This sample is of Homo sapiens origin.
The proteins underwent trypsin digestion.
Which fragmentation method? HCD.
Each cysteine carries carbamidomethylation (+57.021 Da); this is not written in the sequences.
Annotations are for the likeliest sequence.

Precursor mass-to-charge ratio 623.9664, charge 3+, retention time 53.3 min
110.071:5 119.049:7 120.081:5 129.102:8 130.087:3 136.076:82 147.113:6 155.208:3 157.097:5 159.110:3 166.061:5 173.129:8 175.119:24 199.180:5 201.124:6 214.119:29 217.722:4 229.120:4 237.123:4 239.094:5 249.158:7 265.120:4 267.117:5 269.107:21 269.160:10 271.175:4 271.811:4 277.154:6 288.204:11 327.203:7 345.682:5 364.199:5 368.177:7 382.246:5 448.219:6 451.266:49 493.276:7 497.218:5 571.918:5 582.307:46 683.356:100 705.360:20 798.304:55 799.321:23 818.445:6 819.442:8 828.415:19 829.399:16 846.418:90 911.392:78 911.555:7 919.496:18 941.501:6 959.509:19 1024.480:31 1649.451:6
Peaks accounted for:
175.119  y1
288.204  y2
451.266  y3
582.307  y4
683.356  y5
846.418  y6
959.509  y7
269.107  b2
368.177  b3
497.218  b4
798.304  b7
911.392  b8
1024.480  b9
271.175  y2-NH3
828.415  y6-H2O
829.399  y6-NH3
941.501  y7-H2O
201.124  internal VE-CO
229.120  internal VE
237.123  internal YT-CO
249.158  internal LY-CO
265.120  internal YT
277.154  internal LY
110.071  imm(H)
136.076  imm(Y)
Top hit: MHVEEGDILYTMYIR
Estimated confidence: 0.99
Mods: none
Molecular formula: C83H128N20O25S2
Theoretical neutral mass: 1868.8801 Da
Explained intensity: 74%
Source protein: Volume-regulated anion channel subunit LRRC8E (LRRC8E, Q6NSJ5)
Location: 243-257
Precursor neutral mass: 1868.877 Da
Order not shown by the fragments: M1-H2, E5-D7